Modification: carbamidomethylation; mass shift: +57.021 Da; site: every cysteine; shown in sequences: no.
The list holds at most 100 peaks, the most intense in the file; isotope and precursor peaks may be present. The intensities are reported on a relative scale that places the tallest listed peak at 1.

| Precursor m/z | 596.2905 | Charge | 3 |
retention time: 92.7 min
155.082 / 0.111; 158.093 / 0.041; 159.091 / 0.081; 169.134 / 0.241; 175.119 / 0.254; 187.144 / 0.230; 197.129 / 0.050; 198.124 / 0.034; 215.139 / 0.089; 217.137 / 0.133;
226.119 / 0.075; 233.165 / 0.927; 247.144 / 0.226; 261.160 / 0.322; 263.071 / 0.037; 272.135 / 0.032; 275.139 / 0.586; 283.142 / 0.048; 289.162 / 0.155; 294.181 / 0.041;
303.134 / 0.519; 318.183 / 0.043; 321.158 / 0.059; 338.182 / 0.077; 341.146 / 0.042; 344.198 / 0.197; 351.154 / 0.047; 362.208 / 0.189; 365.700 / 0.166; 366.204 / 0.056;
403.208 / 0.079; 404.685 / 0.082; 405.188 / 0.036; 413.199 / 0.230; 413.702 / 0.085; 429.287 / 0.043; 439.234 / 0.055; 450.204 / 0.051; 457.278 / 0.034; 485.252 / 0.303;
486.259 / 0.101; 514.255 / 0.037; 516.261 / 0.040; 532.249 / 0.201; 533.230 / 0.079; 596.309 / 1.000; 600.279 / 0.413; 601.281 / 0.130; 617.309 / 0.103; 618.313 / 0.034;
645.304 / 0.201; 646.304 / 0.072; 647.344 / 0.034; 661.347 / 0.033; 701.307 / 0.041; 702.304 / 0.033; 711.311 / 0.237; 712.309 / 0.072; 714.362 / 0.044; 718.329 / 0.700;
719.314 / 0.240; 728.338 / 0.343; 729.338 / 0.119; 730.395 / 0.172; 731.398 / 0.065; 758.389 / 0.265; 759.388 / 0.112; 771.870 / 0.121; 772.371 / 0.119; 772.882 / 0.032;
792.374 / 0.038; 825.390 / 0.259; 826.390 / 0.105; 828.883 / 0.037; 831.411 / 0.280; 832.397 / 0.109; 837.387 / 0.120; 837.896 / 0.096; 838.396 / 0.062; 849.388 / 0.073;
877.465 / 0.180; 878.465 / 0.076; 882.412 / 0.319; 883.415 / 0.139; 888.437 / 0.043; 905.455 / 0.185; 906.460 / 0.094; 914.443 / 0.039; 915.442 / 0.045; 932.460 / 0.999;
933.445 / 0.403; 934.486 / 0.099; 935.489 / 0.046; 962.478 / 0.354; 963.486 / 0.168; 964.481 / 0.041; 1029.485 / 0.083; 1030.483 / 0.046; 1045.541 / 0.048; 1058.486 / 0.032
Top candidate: LMDRELFGPQDFYR 99%
Modified residues: none; Elemental formula: C81H119N21O23S; Calculated mass: 1785.8508 Da; Bonds covered: 13 of 13; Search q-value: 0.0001; From protein: SHSP domain-containing protein (101736652, A0A8R1WFA8); Protein's organism: Bombyx mori; Stretches of unproven order: none
Matched peaks:
- y4, 600.279
- b8, 962.478
- y5, 728.338
- y7, 882.412
- y3, 485.252
- b6, 758.389
- y6, 825.390
- y1, 175.119
- y5-NH3, 711.311
- y6(2+), 413.199
- b5, 645.304
- b7, 905.455
- a7, 877.465
- a6, 730.395
- b8 M+1, 963.486
- y7 M+1, 883.415
- a2, 217.137
- y4 M+1, 601.281
- y12(2+), 771.870
- y13(2+), 837.387
- y12(2+) M+1, 772.371
- y5 M+1, 729.338
- b6 M+1, 759.388
- y6 M+1, 826.390
- a5, 617.309
- y3 M+1, 486.259
- a8, 934.486
- y13(2+) M+1, 837.896
- b7 M+1, 906.460
- y6(2+) M+1, 413.702
- y8, 1029.485
- y6-NH3(2+), 404.685
- y2, 338.182
- a7 M+1, 878.465
- b5 M+1, 646.304
- y5-NH3 M+1, 712.309
- a6 M+1, 731.398
- y13(2+) M+2, 838.396
- y2-NH3, 321.158
- GPQ internal, 283.142
- a8 M+1, 935.489
- y8 M+1, 1030.483
- y11(2+), 714.362
- LFG internal, 318.183
- b7-NH3, 888.437
- PQD internal, 341.146
- y1-NH3, 158.093
- b8 M+2, 964.481
- b4, 516.261
- y13-NH3(2+), 828.883
- y6-NH3(2+) M+1, 405.188
- a5 M+1, 618.313

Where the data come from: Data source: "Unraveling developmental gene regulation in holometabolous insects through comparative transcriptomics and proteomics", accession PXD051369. Sample source (organism): Bombyx mori. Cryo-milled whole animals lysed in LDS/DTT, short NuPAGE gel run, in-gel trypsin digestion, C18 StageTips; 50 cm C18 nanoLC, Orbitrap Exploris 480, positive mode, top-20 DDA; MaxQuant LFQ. Sample details: material: whole animal; time: egg, freshly laid (white); stage: egg. The digestion used trypsin. Peptides were fragmented with HCD and the spectra were recorded on Orbitrap Exploris 480.